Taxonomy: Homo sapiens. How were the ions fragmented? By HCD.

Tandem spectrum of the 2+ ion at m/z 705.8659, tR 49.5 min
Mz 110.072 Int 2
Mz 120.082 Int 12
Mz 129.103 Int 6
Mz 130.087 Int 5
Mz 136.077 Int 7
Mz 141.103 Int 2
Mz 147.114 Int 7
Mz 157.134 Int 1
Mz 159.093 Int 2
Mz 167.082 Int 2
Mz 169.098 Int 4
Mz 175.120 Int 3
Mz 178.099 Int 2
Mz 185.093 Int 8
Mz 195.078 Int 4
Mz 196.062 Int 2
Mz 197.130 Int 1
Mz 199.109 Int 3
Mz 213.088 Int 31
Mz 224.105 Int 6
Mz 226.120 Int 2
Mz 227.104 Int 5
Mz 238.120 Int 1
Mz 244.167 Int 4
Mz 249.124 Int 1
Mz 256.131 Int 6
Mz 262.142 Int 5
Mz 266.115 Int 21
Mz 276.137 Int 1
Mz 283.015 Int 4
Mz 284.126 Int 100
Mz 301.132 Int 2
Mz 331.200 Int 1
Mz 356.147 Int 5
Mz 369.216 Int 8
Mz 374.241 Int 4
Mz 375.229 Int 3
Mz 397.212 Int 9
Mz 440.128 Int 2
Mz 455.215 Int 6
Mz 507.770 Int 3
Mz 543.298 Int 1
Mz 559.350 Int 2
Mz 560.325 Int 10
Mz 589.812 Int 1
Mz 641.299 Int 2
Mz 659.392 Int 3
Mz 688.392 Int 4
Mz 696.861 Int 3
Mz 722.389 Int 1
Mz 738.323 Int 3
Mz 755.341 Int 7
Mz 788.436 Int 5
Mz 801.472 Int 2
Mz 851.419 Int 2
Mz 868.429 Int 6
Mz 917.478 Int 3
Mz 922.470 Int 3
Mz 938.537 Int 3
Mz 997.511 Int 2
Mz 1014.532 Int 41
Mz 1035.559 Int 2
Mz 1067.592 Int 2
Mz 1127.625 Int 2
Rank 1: DPAIPEEVWNIK (90%)
PTMs: none
Mass error: -1.3 ppm
Explained intensity: 78%
Bonds covered: 9 of 11
Protein: Serine/threonine-protein kinase B-raf (BRAF, P15056)
Protein positions: 40-51
Measured neutral mass: 1409.717 Da
Residues the ladder does not order: D1-P2, N10-I11
Marked peaks: 147.114 [y1 +K]; 374.241 [y3 +NI]; 560.325 [y4 +W]; 659.392 [y5 +V]; 788.436 [y6 +E]; 917.478 [y7 +E]; 1014.532 [y8 +P]; 507.770 [y8²⁺]; 1127.625 [y9 +I]; 213.088 [b2 +DP]; 284.126 [b3 +A]; 397.212 [b4 +I]; 851.419 [b8]; 129.103 [y1-H2O]; 130.087 [y1-NH3]; 543.298 [y4-NH3]; 997.511 [y8-NH3]; 195.078 [b2-H2O]; 266.115 [b3-H2O]; 185.093 [a2]; 256.131 [a3]; 369.216 [a4]; 696.861 [precursor-H2O²⁺]; 141.103 [internal PA-CO]; 169.098 [internal PA]; 199.109 [internal PE-CO]; 227.104 [internal PE]; 301.132 [internal WN]; 356.147 [internal PEE]; 455.215 [internal PEEV]; 641.299 [internal PEEVW]; 755.341 [internal PEEVWN]; 159.093 [imm. W]
Likely co-fragmented peptide: LTQEHIEALLDK, charge 2, m/z 705.39; its peaks: 262.142 [y2]; 375.229 [y3]; 559.350 [y5]; 688.392 [y6]; 722.389 [b6]; 801.472 [y7]; 922.470 [b8]; 938.537 [y8]; 1035.559 [b9]